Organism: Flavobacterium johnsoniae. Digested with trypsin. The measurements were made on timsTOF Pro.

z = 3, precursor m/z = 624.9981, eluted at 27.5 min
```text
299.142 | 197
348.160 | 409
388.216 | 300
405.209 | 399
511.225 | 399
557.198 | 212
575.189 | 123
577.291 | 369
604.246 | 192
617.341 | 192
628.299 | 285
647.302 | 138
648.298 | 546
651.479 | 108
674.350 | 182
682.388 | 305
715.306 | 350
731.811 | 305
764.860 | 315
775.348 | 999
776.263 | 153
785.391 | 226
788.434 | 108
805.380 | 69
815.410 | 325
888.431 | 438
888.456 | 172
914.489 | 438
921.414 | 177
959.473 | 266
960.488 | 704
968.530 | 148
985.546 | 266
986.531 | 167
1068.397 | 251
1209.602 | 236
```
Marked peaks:
y6 647.302
y7 775.348
y8 888.431
y9 959.473
b9 914.489
b10 985.546
Putative IDs: {"VKTSEANAIAIQGENEAK": "60%", "another sequence or form": "40%"}